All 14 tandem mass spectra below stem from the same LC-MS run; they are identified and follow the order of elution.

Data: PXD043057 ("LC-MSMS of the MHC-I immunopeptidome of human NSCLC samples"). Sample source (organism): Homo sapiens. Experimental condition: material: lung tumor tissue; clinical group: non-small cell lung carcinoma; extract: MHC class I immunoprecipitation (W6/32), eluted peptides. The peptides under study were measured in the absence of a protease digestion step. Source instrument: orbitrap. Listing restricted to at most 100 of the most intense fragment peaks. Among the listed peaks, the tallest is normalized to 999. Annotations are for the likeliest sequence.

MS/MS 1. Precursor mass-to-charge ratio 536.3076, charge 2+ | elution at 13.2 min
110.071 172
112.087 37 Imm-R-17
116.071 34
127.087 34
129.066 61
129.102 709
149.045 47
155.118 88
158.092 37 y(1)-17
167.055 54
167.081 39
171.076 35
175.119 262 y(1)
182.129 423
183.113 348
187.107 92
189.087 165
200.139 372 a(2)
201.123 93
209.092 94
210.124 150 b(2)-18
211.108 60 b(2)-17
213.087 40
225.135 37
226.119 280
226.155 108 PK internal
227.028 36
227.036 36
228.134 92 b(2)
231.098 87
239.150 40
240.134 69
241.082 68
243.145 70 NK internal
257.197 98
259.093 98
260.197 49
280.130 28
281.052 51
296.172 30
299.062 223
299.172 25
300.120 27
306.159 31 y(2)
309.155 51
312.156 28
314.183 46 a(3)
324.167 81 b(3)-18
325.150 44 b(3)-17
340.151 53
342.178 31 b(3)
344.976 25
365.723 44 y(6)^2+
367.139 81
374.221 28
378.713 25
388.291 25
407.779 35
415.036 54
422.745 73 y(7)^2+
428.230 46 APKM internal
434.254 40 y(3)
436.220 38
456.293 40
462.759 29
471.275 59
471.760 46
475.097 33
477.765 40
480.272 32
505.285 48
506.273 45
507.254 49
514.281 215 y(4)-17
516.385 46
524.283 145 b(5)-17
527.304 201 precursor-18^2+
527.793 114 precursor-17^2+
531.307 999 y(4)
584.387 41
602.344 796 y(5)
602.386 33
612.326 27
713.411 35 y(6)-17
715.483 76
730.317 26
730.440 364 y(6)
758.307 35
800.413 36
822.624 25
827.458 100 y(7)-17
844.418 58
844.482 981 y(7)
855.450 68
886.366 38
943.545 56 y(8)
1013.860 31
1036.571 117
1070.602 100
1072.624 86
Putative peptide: QVNKAPKMR (prob. 0.99)
Share of listed intensity explained: 51%; Neutral mass: 1070.601 Da

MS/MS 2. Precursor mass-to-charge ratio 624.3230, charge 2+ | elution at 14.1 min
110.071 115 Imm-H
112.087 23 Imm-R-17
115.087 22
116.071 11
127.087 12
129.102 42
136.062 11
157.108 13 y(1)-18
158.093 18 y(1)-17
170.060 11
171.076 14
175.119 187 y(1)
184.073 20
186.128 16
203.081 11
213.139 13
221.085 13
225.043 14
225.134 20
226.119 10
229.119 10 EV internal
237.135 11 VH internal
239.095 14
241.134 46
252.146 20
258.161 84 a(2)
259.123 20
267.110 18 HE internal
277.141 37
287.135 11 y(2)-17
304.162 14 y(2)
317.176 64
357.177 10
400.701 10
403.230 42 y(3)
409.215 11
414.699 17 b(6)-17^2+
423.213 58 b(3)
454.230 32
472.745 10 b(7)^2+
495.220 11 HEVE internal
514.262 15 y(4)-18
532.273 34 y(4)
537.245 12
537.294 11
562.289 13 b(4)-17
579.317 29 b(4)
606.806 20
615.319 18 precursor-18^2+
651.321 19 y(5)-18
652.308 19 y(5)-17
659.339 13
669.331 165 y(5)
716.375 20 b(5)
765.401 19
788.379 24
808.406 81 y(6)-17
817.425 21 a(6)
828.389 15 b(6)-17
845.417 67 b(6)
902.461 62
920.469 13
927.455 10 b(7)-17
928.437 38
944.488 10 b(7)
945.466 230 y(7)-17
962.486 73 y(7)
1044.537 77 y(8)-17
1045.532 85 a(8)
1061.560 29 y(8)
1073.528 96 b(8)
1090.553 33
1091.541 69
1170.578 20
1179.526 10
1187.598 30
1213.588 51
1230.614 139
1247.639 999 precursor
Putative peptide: WVHRHEVER (prob. 0.99)
Share of listed intensity explained: 72%; Neutral mass: 1246.631 Da

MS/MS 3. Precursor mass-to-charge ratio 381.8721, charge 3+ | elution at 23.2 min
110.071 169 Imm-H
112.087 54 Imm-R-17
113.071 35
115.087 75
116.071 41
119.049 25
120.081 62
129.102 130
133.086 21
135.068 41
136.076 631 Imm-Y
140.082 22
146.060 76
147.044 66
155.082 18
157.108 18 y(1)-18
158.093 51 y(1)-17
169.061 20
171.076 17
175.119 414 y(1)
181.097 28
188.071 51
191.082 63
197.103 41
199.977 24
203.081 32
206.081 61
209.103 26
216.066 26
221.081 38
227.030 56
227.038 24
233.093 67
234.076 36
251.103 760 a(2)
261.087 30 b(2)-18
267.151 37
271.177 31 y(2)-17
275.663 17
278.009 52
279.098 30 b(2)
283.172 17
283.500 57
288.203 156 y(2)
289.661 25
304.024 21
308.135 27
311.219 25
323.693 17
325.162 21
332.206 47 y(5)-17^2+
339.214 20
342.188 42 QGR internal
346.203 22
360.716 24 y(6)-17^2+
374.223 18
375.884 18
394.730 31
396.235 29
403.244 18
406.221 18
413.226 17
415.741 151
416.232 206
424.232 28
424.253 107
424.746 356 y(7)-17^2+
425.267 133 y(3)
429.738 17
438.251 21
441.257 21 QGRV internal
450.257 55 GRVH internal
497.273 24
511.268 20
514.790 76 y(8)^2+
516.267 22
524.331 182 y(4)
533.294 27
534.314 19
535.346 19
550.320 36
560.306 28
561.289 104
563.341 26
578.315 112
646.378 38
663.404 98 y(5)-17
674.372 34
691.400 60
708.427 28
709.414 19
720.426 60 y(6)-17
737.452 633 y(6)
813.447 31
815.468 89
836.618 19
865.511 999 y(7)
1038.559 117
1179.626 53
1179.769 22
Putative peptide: DYQGRVHLR (prob. 0.99)
Share of listed intensity explained: 61%; Neutral mass: 1142.594 Da

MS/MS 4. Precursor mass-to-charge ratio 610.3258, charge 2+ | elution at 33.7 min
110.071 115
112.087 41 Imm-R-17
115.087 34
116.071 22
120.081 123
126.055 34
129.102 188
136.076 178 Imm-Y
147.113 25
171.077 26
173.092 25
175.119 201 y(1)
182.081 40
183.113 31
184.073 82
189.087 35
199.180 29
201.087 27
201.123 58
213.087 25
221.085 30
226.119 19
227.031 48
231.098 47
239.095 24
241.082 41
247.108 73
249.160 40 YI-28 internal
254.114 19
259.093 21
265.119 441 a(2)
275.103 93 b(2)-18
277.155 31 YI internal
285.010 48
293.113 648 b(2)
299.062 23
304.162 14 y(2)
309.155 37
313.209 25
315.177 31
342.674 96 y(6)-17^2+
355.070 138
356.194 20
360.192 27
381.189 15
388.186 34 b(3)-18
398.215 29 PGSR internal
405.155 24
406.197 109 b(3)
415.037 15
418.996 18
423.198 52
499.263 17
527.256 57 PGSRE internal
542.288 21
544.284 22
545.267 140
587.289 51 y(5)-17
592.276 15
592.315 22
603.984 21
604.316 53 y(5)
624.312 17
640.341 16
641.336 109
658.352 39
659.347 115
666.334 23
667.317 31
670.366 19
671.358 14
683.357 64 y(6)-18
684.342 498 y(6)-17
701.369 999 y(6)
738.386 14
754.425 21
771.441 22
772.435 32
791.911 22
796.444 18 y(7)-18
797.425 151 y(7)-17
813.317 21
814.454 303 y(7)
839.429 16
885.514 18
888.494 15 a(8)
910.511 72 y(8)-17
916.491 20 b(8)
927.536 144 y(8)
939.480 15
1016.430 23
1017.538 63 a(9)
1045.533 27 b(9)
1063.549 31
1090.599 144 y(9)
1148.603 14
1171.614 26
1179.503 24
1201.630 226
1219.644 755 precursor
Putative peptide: EYILPGSRER (prob. 0.99)
Share of listed intensity explained: 65%; Neutral mass: 1218.637 Da

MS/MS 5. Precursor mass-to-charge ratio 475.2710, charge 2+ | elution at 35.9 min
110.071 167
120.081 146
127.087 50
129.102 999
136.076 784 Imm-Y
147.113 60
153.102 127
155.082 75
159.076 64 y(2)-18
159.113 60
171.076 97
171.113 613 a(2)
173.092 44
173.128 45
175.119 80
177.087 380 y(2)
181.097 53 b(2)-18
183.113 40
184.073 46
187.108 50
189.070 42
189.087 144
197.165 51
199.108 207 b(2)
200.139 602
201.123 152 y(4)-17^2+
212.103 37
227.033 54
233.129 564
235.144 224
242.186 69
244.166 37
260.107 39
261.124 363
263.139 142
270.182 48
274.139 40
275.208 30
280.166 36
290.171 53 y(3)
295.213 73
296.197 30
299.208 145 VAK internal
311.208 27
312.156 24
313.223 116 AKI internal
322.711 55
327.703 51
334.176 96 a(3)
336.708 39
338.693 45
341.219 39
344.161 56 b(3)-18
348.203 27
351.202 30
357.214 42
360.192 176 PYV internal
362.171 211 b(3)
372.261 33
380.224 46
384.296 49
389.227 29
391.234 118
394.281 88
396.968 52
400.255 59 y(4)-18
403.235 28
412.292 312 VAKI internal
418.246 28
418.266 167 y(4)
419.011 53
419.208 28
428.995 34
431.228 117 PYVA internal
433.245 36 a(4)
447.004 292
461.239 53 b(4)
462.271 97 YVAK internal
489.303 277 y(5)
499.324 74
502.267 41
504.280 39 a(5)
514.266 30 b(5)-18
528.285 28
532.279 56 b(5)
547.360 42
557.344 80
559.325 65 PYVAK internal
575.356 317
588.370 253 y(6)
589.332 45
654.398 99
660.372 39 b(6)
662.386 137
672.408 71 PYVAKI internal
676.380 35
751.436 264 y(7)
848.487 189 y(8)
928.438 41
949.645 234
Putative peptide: TPYVAKISA (prob. 0.99)
Share of listed intensity explained: 42%; Neutral mass: 948.527 Da

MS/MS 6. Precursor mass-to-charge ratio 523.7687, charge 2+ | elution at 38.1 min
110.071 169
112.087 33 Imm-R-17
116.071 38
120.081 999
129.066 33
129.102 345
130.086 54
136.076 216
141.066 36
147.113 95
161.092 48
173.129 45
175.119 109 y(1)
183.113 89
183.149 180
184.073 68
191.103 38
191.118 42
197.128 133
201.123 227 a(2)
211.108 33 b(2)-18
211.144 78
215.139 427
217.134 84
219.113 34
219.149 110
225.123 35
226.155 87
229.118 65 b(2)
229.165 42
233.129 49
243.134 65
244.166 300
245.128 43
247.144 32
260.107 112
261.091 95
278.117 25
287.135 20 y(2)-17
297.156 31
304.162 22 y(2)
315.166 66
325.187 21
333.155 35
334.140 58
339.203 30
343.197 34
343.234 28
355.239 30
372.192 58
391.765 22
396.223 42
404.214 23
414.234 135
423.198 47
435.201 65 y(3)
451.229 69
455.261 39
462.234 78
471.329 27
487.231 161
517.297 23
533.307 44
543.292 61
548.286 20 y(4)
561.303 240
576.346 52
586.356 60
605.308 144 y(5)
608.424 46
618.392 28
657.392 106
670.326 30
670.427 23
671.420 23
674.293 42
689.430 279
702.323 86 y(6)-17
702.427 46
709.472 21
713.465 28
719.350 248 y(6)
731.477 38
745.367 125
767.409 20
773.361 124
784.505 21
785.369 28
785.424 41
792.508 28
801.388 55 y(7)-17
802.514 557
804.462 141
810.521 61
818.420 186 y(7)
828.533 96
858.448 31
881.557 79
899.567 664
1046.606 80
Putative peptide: EVVNGLMER (prob. 0.90)
Share of listed intensity explained: 13%; Neutral mass: 1045.523 Da

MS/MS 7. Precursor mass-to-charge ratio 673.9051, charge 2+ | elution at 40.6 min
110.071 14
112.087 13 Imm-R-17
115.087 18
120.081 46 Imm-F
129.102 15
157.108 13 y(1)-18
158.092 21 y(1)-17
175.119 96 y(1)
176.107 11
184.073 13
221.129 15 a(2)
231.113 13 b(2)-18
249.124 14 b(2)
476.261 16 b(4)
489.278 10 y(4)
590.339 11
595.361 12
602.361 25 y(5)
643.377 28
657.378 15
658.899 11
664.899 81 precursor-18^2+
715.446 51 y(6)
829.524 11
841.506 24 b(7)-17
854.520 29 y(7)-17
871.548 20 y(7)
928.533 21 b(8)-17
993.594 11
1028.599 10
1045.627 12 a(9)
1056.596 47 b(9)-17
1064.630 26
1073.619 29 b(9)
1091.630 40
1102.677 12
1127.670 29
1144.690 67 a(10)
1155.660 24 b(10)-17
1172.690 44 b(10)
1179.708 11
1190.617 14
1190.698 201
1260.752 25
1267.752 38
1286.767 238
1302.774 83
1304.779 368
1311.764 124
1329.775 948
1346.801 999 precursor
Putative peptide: FTARRLLSQVR (prob. 0.99)
Share of listed intensity explained: 43%; Neutral mass: 1345.796 Da

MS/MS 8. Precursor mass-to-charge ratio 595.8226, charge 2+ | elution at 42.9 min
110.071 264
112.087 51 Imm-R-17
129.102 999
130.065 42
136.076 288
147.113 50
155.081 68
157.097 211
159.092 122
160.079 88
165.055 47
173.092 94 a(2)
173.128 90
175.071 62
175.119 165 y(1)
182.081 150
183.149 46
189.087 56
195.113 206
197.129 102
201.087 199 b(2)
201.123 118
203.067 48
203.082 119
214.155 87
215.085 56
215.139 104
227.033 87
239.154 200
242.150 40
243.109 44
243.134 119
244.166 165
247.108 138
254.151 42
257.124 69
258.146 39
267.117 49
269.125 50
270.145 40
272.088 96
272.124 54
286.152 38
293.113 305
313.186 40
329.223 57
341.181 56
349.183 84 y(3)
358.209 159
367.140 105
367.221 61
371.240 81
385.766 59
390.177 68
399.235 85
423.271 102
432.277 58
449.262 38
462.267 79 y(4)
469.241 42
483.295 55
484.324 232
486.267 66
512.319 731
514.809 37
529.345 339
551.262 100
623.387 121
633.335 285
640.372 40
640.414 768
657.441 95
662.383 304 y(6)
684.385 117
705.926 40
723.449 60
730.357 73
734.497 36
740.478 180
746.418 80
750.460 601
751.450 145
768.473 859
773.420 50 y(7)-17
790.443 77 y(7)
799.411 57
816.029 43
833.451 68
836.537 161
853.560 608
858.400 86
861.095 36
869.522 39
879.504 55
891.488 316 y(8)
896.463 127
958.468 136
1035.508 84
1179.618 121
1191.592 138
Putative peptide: EAVTQSLLSSR (prob. 0.90)
Share of listed intensity explained: 10%; Neutral mass: 1189.631 Da
Probable co-eluting peptide: GVDSSIFQNPK, charge 2, m/z 596.30; its peaks: 147.113 [y(1)] | 157.097 [b(2)] | 244.166 [y(2)] | 272.124 [b(3)] | 358.209 [y(3)] | 486.267 [y(4)] | 633.335 [y(5)] | 746.418 [y(6)] | 833.451 [y(7)] | 1035.508 [y(9)]

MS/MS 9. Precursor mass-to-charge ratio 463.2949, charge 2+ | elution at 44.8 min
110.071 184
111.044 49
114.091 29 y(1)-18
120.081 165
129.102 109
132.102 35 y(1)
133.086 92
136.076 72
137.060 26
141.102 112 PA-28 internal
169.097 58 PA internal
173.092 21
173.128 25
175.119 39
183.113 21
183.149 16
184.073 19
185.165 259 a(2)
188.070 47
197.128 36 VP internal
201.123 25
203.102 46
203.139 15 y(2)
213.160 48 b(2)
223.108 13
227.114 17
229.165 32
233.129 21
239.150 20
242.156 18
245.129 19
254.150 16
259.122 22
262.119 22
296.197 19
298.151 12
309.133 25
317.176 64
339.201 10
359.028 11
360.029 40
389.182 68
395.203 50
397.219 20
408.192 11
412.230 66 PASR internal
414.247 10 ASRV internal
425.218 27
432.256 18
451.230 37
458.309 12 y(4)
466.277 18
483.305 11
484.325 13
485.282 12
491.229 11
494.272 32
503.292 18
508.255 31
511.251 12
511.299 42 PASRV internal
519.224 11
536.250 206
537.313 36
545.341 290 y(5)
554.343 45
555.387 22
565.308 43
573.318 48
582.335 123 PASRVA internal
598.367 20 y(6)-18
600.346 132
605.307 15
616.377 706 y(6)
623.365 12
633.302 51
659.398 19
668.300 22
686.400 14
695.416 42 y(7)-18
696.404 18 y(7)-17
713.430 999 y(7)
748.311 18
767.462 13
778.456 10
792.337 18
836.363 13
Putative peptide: LVPASRVAL (prob. 0.98)
Share of listed intensity explained: 54%; Neutral mass: 924.575 Da

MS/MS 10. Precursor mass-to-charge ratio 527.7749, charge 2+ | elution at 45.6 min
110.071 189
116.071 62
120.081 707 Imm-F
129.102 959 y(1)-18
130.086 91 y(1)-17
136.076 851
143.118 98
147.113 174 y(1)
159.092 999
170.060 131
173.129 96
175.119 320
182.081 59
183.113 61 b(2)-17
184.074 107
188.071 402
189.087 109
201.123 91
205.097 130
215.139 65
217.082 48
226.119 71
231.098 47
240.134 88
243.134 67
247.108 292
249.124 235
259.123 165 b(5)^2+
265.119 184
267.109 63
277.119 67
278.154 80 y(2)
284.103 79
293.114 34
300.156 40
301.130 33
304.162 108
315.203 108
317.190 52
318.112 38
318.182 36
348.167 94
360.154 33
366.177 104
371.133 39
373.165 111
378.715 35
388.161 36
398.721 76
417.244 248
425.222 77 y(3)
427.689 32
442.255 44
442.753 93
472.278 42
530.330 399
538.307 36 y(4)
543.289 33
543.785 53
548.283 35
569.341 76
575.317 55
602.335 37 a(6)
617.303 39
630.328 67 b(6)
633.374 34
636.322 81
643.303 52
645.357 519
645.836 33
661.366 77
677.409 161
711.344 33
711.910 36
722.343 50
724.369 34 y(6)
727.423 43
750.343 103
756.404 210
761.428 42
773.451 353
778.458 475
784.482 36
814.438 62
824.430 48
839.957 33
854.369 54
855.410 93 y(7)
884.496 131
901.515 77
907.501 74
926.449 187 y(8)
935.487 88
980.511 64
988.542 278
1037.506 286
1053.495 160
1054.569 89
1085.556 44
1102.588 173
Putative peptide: KAMEGIFMK (prob. 0.90)
Share of listed intensity explained: 20%; Neutral mass: 1053.535 Da

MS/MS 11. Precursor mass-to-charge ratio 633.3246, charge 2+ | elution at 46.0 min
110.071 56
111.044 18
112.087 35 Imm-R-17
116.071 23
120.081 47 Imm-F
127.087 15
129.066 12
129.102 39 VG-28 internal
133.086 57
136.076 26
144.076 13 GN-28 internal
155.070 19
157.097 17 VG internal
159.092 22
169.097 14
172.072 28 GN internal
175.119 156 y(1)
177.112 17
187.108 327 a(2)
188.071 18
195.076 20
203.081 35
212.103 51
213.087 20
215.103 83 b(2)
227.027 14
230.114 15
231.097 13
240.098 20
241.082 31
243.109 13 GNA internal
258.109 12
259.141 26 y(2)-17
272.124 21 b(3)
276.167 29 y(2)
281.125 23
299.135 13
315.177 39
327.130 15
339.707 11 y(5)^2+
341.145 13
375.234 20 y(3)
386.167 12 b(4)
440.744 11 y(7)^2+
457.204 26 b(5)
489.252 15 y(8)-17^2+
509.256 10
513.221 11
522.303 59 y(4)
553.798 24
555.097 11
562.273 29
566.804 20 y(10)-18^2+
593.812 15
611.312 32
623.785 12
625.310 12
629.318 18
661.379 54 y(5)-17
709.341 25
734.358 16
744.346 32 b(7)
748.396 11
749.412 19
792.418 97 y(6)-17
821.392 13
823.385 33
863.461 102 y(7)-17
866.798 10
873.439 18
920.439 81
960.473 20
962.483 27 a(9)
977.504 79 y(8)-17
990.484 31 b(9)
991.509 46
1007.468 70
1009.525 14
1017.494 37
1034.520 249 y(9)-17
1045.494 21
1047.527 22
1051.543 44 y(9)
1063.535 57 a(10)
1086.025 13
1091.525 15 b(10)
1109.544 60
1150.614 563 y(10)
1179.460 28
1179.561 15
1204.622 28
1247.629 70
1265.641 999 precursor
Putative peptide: DVGNAMRFVTR (prob. 0.99)
Share of listed intensity explained: 69%; Neutral mass: 1264.635 Da

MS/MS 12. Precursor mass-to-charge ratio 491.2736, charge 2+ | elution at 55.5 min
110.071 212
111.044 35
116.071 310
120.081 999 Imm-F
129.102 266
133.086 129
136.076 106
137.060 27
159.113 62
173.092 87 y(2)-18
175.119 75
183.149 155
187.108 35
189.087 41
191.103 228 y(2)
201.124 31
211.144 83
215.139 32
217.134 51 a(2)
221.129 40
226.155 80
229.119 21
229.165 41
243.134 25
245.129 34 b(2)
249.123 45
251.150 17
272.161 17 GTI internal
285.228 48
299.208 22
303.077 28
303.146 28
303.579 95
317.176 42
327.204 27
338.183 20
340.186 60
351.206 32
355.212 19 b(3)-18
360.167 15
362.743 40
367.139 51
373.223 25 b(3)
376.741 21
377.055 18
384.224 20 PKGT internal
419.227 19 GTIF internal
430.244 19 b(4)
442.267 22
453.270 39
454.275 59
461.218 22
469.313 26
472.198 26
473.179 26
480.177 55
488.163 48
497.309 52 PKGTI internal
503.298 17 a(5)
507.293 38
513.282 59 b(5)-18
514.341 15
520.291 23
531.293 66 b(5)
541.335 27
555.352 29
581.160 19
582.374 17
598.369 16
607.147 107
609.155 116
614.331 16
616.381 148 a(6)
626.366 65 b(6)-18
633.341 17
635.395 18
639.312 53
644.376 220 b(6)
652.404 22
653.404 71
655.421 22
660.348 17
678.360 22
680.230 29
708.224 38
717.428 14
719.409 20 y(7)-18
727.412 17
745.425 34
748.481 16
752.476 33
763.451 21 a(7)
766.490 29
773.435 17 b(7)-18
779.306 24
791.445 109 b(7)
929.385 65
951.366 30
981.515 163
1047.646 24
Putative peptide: FPKGTIFTA (prob. 0.99)
Share of listed intensity explained: 37%; Neutral mass: 980.533 Da

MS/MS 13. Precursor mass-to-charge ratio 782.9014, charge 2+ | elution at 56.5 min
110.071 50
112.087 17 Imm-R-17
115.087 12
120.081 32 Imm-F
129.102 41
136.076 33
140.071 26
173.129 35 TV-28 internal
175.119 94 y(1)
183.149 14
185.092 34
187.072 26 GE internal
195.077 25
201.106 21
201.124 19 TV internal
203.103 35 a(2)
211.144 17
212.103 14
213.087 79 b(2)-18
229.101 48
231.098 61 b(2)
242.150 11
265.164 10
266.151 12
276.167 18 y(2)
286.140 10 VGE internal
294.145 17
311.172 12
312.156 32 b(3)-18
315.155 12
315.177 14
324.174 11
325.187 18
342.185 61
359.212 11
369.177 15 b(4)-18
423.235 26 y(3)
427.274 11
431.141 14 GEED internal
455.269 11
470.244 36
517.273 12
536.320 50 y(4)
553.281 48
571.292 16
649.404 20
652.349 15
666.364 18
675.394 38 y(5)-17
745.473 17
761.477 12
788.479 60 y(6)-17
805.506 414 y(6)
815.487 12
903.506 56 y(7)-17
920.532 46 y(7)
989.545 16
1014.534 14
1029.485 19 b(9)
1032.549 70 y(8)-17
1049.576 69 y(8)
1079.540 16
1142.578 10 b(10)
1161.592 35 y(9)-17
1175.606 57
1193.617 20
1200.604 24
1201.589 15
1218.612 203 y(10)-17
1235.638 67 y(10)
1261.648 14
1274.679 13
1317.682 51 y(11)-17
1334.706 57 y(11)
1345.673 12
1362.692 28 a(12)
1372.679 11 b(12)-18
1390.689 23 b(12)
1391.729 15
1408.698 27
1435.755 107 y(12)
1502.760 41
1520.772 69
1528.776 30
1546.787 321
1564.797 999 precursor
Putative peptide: ETVGEEDIRLFTR (prob. 0.99)
Share of listed intensity explained: 67%; Neutral mass: 1563.788 Da

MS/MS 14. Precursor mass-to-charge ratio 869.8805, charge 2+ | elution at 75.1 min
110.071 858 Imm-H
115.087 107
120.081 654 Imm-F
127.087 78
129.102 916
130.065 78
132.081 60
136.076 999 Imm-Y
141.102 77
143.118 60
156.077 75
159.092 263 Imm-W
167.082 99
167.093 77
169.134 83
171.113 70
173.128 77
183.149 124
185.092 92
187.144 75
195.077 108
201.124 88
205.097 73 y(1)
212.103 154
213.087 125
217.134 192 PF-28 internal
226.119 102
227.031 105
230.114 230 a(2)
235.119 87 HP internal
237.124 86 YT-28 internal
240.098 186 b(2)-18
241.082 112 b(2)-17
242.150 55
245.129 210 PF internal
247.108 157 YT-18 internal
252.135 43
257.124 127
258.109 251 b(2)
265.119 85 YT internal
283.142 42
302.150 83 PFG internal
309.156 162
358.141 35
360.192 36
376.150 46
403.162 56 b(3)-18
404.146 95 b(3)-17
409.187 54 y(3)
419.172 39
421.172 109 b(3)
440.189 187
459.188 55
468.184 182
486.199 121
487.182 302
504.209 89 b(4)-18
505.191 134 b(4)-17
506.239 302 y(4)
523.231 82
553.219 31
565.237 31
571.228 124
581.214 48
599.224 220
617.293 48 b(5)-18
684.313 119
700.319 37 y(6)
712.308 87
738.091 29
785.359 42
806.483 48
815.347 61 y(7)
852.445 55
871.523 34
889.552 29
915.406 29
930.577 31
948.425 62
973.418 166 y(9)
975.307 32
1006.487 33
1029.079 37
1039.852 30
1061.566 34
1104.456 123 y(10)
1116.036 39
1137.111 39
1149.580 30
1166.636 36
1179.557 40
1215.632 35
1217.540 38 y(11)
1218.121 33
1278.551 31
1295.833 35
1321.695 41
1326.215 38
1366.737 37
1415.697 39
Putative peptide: QEYTLMGTDGHPFGW (prob. 0.99)
Share of listed intensity explained: 49%; Neutral mass: 1737.746 Da